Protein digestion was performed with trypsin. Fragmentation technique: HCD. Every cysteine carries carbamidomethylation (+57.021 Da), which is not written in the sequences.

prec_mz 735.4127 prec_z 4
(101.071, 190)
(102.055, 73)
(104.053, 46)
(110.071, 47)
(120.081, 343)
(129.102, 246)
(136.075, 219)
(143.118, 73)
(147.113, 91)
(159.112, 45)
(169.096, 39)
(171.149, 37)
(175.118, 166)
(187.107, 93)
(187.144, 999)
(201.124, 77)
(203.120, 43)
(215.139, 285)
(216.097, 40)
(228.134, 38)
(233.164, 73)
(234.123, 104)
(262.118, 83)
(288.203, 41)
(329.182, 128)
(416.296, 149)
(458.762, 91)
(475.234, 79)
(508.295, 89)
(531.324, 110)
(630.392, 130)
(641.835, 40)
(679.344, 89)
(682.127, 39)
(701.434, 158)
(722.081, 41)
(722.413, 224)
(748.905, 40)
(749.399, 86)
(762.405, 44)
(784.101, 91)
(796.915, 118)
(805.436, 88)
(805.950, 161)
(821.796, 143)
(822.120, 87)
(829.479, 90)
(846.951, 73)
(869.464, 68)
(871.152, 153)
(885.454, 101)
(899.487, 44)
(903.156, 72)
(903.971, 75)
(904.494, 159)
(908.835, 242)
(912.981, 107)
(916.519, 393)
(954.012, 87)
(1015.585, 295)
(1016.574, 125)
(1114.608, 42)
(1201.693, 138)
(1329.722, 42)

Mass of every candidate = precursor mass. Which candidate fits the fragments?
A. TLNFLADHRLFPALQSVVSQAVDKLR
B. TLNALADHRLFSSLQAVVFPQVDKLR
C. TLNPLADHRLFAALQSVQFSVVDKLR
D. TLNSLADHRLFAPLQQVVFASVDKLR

Answer: A

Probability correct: 99%
Fragment matches: Q immonium = 101.071 | H immonium = 110.071 | F immonium = 120.081 | internal-SV-CO = 159.112 | internal-PA = 169.096 | y1 = 175.118 | internal-SV = 187.107 | a2 = 187.144 | b2 = 215.139 | internal-QS = 216.097 | internal-LN = 228.134 | internal-NF-CO = 234.123 | internal-NF = 262.118 | y2 = 288.203 | b3 = 329.182 | y3 = 416.296 | y8++ = 458.762 | y9++ = 508.295 | y4 = 531.324 | y5 = 630.392 | y6 = 701.434 | y19+++ = 722.081 | b13++ = 748.905 | y21+++ = 784.101 | b14++ = 805.436 | y15++ = 805.950 | y22+++ = 821.796 | y7 = 829.479 | b15++ = 869.464 | y8-NH3 = 899.487 | b16-H2O++ = 903.971 | y24+++ = 908.835 | b16++ = 912.981 | y8 = 916.519 | b17-NH3++ = 954.012 | y9 = 1015.585 | y11 = 1201.693